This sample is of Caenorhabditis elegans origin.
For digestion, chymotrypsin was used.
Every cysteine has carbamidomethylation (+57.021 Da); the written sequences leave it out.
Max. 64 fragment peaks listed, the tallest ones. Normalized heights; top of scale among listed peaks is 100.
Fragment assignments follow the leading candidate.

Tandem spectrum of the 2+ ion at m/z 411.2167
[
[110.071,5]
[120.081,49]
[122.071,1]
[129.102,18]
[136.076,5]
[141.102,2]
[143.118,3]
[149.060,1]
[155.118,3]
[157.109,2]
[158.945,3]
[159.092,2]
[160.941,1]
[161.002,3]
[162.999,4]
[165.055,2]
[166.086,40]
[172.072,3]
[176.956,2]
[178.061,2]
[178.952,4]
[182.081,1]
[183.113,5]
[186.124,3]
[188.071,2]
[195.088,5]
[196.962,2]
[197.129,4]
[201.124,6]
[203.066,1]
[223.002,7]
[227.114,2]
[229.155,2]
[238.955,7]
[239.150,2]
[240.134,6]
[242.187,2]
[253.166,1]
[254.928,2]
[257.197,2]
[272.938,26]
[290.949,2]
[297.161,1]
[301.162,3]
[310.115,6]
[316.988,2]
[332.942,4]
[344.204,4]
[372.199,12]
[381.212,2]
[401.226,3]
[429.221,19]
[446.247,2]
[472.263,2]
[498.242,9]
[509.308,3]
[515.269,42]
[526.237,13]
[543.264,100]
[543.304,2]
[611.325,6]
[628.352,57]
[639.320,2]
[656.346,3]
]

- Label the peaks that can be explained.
  166.086 (y1 +F), 301.162 (b3 +RSG), 372.199 (b4 +A), 429.221 (b5 +G), 543.264 (b6 +N), 656.346 (b7 +I), 227.114 (b2-NH3), 526.237 (b6-NH3), 639.320 (b7-NH3), 344.204 (a4), 401.226 (a5), 515.269 (a6), 628.352 (a7), 172.072 (internal-GN), 120.081 (F immonium)

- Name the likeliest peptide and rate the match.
  1. RSGAGNIF [very high]

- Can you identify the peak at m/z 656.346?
  m/z 656.346: b7, the first 7 residues (RSGAGNI), charge 1+.